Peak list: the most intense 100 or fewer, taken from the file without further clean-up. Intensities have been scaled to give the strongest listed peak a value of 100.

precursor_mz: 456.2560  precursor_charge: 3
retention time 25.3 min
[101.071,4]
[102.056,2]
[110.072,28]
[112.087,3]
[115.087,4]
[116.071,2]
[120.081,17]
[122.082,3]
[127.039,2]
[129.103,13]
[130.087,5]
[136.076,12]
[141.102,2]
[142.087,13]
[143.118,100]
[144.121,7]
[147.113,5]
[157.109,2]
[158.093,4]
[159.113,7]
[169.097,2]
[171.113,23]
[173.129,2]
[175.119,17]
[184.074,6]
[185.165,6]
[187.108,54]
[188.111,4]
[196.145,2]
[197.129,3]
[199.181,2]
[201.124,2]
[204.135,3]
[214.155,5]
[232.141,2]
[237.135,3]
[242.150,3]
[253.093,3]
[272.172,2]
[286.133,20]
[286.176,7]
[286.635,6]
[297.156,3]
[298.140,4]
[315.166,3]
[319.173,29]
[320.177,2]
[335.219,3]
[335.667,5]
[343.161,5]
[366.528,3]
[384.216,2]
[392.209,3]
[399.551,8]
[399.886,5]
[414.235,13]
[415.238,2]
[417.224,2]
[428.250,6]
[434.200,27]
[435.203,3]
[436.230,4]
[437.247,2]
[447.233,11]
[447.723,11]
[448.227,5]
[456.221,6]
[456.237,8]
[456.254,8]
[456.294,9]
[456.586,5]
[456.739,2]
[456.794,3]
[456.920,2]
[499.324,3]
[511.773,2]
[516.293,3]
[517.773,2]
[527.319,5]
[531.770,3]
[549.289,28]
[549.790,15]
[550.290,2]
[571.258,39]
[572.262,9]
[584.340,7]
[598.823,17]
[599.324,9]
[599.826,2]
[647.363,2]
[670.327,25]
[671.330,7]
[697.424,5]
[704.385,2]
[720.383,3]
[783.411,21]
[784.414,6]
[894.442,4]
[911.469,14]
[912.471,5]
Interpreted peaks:
| m/z | ion |
|---|---|
| 101.071 | imm. Q |
| 110.072 | imm. H |
| 112.087 | imm. R-NH3 |
| 143.118 | a2 |
| 144.121 | a2 isotope |
| 157.109 | y1-H2O |
| 158.093 | y1-NH3 |
| 171.113 | b2 |
| 175.119 | y1 |
| 214.155 | int QI-CO |
| 232.141 | y2 |
| 237.135 | int VH |
| 242.150 | int QI |
| 253.093 | int HD |
| 286.133 | y5^2+ |
| 286.176 | int VK[+58.0055] |
| 286.635 | y5^2+ isotope |
| 315.166 | int K[+58.0055]Q |
| 319.173 | y3 |
| 320.177 | y3 isotope |
| 335.667 | y6^2+ |
| 366.528 | y9^3+ |
| 392.209 | y7^2+ |
| 399.551 | y10^3+ |
| 399.886 | y10^3+ isotope |
| 414.235 | int VK[+58.0055]Q |
| 415.238 | int VK[+58.0055]Q isotope |
| 428.250 | int K[+58.0055]QI |
| 434.200 | y4 |
| 435.203 | y4 isotope |
| 437.247 | y11^3+ |
| 447.233 | y8-H2O^2+ |
| 447.723 | y8-NH3^2+ |
| 448.227 | y8-NH3^2+ isotope |
| 456.254 | prec^3+ |
| 456.586 | prec^3+ isotope |
| 456.920 | prec^3+ 2nd isotope |
| 527.319 | int IVK[+58.0055]Q |
| 549.289 | y9^2+ |
| 549.790 | y9^2+ isotope |
| 550.290 | y9^2+ 2nd isotope |
| 571.258 | y5 |
| 572.262 | y5 isotope |
| 584.340 | b5 |
| 598.823 | y10^2+ |
| 599.324 | y10^2+ isotope |
| 599.826 | y10^2+ 2nd isotope |
| 670.327 | y6 |
| 671.330 | y6 isotope |
| 697.424 | b6 |
| 783.411 | y7 |
| 784.414 | y7 isotope |
| 894.442 | y8-NH3 |
| 911.469 | y8 |
| 912.471 | y8 isotope |
Best match: GIVK[+58.0055]QIVHDSGR (0.75)
Precursor neutral mass: 1365.746 Da

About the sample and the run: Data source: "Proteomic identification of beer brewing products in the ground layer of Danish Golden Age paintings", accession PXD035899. Experimental condition: material: painting ground layer (canvas). The sample was digested using trypsin. Spectra were recorded on Q Exactive HF using HCD fragmentation.